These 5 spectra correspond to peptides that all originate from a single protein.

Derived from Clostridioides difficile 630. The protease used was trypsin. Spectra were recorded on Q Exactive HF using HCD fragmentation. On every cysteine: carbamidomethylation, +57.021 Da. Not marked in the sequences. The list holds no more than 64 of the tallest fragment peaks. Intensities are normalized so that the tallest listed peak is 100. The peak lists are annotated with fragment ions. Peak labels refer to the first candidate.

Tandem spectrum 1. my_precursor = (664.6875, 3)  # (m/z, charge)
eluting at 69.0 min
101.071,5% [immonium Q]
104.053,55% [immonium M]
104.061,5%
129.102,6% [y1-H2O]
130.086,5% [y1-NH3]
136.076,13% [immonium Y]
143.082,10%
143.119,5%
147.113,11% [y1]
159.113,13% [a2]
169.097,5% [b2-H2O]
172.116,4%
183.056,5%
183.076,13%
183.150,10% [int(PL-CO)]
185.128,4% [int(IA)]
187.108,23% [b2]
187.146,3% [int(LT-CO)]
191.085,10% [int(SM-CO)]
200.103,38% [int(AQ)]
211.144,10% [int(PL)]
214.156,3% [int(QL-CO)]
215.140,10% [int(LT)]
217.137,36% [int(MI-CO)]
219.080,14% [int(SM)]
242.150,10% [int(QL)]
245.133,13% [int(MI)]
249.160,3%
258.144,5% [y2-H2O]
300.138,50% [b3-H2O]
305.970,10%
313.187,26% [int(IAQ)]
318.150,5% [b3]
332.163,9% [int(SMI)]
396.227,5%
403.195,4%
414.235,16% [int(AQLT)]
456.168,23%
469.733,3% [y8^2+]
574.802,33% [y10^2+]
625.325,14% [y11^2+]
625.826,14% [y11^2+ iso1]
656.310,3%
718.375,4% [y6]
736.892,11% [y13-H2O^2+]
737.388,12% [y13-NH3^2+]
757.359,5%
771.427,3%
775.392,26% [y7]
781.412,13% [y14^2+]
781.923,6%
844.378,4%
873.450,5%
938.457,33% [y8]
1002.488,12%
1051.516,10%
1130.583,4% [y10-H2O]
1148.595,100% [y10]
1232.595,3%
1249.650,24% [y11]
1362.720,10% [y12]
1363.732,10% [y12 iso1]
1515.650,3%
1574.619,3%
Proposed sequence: VSMIAQLTPLYGKENAEK
Reliability: near certain, 99%
Other candidates: none

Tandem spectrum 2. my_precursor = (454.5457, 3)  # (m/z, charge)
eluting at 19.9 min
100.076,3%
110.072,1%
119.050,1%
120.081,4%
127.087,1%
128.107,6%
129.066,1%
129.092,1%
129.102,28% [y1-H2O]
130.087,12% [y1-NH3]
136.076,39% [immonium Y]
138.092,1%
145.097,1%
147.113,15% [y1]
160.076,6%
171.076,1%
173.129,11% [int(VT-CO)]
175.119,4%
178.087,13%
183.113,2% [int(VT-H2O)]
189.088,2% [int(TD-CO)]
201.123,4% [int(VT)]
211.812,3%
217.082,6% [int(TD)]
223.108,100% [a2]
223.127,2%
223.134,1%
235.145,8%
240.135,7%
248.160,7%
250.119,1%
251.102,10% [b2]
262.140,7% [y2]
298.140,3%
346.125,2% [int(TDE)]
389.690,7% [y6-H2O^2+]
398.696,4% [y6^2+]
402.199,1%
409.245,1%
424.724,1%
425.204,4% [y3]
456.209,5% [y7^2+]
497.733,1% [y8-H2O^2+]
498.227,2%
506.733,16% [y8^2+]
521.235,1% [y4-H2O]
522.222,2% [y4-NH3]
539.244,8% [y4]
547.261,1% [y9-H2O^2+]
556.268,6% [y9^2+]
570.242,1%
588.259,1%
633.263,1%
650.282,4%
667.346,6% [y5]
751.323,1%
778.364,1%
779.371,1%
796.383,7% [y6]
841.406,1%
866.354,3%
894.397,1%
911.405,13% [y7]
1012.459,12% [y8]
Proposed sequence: SYVTDEKNYDK
Reliability: near certain, 99%
Other candidates: none

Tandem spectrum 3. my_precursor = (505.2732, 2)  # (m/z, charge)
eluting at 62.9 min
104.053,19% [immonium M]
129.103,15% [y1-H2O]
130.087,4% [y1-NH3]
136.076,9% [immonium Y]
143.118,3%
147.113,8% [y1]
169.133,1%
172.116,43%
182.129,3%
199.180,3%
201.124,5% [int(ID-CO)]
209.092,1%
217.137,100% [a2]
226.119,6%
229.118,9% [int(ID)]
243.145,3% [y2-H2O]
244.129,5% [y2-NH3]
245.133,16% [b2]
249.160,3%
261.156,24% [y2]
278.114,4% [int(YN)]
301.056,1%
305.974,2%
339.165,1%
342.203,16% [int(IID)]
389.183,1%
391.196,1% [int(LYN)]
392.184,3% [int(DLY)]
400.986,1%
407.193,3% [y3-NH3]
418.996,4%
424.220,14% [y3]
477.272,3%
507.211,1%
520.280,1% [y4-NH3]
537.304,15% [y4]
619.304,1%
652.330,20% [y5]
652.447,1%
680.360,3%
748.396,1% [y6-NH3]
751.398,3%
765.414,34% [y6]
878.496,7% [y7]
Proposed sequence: MIIDLYNK
Reliability: near certain, 99%
Other candidates: none

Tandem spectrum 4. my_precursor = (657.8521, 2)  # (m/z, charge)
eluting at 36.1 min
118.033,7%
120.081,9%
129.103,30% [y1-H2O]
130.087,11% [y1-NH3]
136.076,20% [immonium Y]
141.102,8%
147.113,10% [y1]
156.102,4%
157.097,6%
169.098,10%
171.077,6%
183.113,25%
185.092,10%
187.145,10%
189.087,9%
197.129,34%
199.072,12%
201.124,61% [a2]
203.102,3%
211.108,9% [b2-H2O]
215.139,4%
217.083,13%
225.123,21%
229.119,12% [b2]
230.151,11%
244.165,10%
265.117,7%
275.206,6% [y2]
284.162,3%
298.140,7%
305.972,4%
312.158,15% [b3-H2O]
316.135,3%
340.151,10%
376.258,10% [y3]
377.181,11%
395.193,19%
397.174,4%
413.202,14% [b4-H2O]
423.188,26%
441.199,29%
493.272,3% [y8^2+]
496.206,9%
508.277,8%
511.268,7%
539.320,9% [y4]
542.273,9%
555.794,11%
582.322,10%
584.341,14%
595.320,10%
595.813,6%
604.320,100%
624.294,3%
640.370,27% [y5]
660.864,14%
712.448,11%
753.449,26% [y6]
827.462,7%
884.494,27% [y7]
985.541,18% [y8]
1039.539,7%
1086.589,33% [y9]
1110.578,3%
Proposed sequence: EVTTMITYTKK
Reliability: near certain, 99%
Other candidates: none

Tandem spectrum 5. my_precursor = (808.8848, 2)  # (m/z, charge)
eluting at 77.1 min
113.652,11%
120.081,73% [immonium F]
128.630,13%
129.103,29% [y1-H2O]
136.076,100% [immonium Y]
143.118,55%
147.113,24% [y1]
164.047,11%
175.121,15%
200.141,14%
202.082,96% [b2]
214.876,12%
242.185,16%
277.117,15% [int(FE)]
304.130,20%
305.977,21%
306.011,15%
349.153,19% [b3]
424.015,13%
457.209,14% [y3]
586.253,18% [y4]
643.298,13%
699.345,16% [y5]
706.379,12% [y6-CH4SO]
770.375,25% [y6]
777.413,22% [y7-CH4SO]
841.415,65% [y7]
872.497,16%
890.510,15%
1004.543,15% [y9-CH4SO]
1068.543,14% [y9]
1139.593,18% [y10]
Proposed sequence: SNFEANLAALEM[+15.9949]YK
Reliability: near certain, 99%
Other candidates: none

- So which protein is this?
  Lipoprotein (CD630_05450, Q188Y7).

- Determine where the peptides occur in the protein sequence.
  SNFEANLAALEMYK (32-45), VSMIAQLTPLYGKENAEK (72-89), SYVTDEKNYDK (139-149), MIIDLYNK (161-168), EVTTMITYTKK (173-183).

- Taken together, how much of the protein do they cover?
  31%, that is 62 of 203 residues.